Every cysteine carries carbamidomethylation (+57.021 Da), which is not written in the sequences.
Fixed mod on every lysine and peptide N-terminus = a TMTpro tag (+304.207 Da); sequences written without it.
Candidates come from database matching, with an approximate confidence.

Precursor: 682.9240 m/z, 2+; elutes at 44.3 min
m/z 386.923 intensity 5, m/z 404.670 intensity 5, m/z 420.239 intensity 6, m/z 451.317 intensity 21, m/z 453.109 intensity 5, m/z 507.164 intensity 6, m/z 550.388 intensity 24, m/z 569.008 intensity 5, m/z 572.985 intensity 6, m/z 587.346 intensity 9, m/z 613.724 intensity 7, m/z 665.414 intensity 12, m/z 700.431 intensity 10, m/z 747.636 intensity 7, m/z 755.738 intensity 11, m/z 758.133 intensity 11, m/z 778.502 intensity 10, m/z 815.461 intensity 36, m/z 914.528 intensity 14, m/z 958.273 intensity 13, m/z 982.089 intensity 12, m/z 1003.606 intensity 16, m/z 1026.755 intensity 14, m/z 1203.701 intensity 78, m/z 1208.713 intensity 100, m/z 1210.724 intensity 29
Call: GPQIDVK
Conf.: possible
Also possible: GPQLDVK [possible]
Mass alone cannot separate the I and L versions.
Neutral mass: 1363.833 Da
Fragment matches (first sequence):
ion	m/z
y1	451.32
y2	550.39
b3	587.35
y3	665.41
b4	700.43
y4	778.50
b5	815.46
b6	914.53
y6	1003.61

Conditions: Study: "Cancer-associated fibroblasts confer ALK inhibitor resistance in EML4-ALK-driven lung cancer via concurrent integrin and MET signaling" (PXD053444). The sample was taken from Homo sapiens. The sample: run type: fraction series; extract: whole proteome (no phospho-enrichment); tmt channels: vehicle (DMSO) or ALK inhibitor (AL1), monoculture or coculture with fibroblasts, 4 replicates each; fraction: 14. Proteins were cut into peptides with trypsin. Run on Q Exactive.